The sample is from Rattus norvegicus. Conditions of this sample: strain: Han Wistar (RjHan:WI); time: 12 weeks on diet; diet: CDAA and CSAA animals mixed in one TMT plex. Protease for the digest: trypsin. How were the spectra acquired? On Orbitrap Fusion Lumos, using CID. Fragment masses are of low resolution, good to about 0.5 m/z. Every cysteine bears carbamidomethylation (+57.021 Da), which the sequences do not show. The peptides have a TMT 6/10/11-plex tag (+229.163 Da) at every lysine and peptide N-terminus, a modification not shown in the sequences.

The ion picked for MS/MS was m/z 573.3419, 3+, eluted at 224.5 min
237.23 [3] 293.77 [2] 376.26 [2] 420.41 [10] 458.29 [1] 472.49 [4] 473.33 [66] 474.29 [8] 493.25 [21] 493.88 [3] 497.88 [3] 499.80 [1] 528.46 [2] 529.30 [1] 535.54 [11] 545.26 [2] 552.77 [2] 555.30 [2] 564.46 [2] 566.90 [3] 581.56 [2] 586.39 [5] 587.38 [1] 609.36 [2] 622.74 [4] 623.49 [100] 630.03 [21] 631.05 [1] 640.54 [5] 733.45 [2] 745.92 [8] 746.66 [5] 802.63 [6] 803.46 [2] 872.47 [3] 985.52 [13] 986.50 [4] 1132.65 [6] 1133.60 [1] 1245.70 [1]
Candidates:
1) DIELDGLFIPK, near certain, 99%
Modifications: only the fixed ones; Formula: C75[13C]8H134N14[15N]2O22; Share of listed intensity explained: 69%; From protein: Cytochrome P450 3A2 (Cyp3a2, P05183); Residues: 381-391; Neutral mass: 1717.004 Da; Order not fixed by the main ion series: D1-I2, E3-G6
Peak assignments: 376.26 [y1] | 473.33 [y2] | 237.23 [y2^2] | 586.39 [y3] | 733.45 [y4] | 458.29 [b2] | 872.47 [b6] | 985.52 [b7] | 493.25 [b7^2] | 1132.65 [b8] | 1245.70 [b9] | 623.49 [b9^2] | 474.29 [y2 iso1] | 986.50 [b7 iso1] | 1133.60 [b8 iso1]